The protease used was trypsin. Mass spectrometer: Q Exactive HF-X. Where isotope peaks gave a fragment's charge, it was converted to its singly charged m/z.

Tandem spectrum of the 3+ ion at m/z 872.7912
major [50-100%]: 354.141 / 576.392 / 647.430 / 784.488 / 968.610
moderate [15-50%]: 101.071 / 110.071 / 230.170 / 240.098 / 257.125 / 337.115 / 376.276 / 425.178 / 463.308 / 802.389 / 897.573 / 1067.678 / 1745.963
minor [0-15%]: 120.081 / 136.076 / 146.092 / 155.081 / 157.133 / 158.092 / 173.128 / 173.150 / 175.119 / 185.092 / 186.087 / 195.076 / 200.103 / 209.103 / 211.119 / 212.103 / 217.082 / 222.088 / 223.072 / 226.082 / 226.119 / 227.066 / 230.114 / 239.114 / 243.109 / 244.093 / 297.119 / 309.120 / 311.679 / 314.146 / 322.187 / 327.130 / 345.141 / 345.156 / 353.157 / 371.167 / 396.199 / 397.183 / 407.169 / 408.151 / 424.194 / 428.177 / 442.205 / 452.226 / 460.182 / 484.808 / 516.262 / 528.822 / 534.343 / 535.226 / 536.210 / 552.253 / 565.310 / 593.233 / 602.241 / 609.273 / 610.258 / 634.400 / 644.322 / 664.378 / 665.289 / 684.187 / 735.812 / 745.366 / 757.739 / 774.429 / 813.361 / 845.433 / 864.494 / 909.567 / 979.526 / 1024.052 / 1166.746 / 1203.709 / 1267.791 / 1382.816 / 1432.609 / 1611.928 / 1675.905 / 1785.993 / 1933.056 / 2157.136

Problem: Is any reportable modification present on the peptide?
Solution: Yes, it carries a TMT 6/10/11-plex tag on K23.

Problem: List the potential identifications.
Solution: QQNAQGGFSSTQDTVVALHALSK[TMT6plex]
ID confidence: near certain, 99%

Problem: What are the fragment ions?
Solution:
a1: 101.07
imm. H: 110.07
imm. F: 120.08
int NA-CO: 158.09
int NA: 186.09
int AQ: 200.10
int HA: 209.10
int TQ-H2O: 212.10
int DT: 217.08
int TQ: 230.11
whole tag: 230.17
b2-H2O: 239.11
b2-NH3: 240.10
int QN: 243.11
int QD: 244.09
b2: 257.13
int QNA: 314.15
int ALH: 322.19
int TQD-H2O: 327.13
int TQD: 345.14
b3-H2O: 353.16
b3-NH3: 354.14
b3: 371.17
y1: 376.28
b4-H2O: 424.19
b4-NH3: 425.18
b4: 442.21
y2: 463.31
y7^2: 484.81
y8^2: 534.34
b5-H2O: 552.25
y3: 576.39
b6-H2O: 609.27
b6-NH3: 610.26
y10^2: 634.40
y4: 647.43
y5: 784.49
b8-H2O: 813.36
y6: 897.57
y7: 968.61
y18^2: 1024.05
y8: 1067.68
y9: 1166.75
y10: 1267.79
y11: 1382.82
b14-H2O: 1432.61
y13: 1611.93
y15: 1785.99
y16: 1933.06
y19-H2O: 2157.14

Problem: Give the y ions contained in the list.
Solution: y1, y2, y3, y4, y5, y6, y7, y8, y9, y10, y11, y13, y15, y16 and y18.

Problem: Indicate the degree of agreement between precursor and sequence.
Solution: With a calculated m/z of 872.7908, the error comes to +0.4 ppm.

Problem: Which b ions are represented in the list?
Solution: b2, b3 and b4.